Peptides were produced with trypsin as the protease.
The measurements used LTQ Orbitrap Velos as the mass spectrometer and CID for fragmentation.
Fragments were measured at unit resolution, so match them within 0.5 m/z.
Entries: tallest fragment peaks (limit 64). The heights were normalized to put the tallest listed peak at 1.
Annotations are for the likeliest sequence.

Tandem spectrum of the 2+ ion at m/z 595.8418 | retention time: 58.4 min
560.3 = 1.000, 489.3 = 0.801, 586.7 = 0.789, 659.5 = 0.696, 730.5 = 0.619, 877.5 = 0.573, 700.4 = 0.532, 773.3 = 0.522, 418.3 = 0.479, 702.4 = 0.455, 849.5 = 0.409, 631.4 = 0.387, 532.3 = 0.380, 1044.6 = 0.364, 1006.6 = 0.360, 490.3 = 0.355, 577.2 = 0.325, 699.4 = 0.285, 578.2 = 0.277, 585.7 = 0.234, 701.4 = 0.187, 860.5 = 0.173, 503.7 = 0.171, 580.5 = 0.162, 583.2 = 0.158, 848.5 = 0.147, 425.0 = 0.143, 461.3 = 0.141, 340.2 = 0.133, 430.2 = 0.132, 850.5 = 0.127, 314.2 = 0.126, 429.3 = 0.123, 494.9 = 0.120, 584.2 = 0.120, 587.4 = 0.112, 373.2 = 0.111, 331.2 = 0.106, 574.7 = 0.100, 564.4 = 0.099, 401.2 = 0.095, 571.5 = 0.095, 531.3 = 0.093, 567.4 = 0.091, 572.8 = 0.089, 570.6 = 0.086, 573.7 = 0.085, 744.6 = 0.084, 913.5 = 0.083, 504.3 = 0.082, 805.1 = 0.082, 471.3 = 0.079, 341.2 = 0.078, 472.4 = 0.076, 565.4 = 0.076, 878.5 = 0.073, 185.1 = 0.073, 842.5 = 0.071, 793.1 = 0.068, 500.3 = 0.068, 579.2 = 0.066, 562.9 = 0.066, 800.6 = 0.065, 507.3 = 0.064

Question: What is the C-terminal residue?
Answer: Lysine (K).

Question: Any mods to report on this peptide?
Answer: None to report.

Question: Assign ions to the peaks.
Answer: 185.1 = b2 | 314.2 = b3 | 331.2 = y3 | 401.2 = y4-NH3 | 418.3 = y4 | 461.3 = b4 | 471.3 = y5-H2O | 489.3 = y5 | 490.3 = y5 isotope | 504.3 = a5 | 532.3 = b5 | 560.3 = y6 | 586.7 = prec-H2O++ | 631.4 = b6 | 659.5 = y7 | 702.4 = b7 | 730.5 = y8 | 773.3 = b8 | 842.5 = b9-H2O | 860.5 = b9 | 877.5 = y9 | 878.5 = y9 isotope | 913.5 = b10-H2O | 1006.6 = y10 | 1044.6 = b11

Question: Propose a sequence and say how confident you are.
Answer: ALEFAVAASALK
Confidence in the match: near certain, 99%

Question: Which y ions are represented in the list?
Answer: y3, y4, y5, y6, y7, y8, y9 and y10.

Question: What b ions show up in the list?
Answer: b2, b3, b4, b5, b6, b7, b8, b9 and b11.

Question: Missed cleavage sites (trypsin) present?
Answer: Zero missed sites.